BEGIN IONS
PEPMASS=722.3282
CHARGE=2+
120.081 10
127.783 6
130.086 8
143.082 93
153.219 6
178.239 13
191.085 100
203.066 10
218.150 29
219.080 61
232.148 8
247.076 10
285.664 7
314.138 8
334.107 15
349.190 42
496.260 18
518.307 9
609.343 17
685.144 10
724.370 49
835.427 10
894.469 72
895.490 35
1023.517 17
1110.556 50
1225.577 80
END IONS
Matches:
  SMDSEGIDLFMAK | 99%
Modified residues: none; Monoisotopic mass: 1442.6422 Da; Explained intensity: 74%; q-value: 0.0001; Source protein: Protein wech (LOC113503144, A0A7E5WKC0); Measured neutral mass: 1442.642 Da
Explained peaks:
218.150  y2
349.190  y3
496.260  y4
609.343  y5
724.370  y6
894.469  y8
1023.517  y9
1110.556  y10
1225.577  y11
219.080  b2
334.107  b3
130.086  y1-NH3
191.085  a2
203.066  int(DS)
247.076  int(MD)
120.081  Imm-F

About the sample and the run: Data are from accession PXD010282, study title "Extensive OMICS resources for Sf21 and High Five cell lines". The study covers Spodoptera frugiperda and Trichoplusia ni. Sample details: strain: High Five; material: cells; extract: tryptic peptides, high pH reversed-phase prefractionated; method: MaxQuant Andromeda peak list, HCD FTMS. Protease for the digest: trypsin. The peak lists were processed by MaxQuant, which moves fragments of known charge to their 1+ m/z.